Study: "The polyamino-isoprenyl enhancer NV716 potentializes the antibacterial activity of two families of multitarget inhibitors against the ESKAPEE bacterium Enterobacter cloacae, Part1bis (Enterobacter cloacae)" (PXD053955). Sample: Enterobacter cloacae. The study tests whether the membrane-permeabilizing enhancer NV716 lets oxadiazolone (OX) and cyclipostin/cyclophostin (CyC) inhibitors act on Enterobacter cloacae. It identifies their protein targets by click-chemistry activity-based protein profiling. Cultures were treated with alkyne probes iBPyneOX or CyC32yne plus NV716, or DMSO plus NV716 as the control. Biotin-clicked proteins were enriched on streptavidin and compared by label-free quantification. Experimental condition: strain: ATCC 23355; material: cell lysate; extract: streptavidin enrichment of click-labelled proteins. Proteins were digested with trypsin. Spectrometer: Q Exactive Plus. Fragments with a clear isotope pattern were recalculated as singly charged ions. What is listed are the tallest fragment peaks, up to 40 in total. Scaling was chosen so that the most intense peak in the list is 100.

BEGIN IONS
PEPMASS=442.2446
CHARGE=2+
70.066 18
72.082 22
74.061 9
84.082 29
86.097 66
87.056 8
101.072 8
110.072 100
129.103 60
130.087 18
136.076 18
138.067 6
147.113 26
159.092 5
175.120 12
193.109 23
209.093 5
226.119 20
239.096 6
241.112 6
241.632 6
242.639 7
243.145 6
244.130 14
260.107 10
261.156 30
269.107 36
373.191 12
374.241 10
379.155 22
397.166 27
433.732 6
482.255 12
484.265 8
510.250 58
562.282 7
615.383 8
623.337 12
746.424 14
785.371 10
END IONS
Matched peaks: {"147.113": "y1 +K", "261.156": "y2 +N", "374.241": "y3 +I", "615.383": "y5 +QI", "746.424": "y6 +M", "269.107": "b2 +HM", "397.166": "b3 +Q", "510.250": "b4 +I", "623.337": "b5 +I", "129.103": "y1-H2O", "130.087": "y1-NH3", "243.145": "y2-H2O", "244.130": "y2-NH3", "379.155": "b3-H2O", "241.112": "a2", "482.255": "a4", "433.732": "p-NH3++", "260.107": "int. MQ", "373.191": "int. MQI", "84.082": "imm(K-NH3)", "86.097": "imm(L/I)", "87.056": "imm(N)", "101.072": "imm(Q)", "110.072": "imm(H)"}
Call: HMQIINK - 0.99
Molecular formula: C38H66N12O10S | Explained intensity: 77% | Bond coverage: 6 of 6 | Neutral mass: 882.475 Da | Stretches of unproven order: none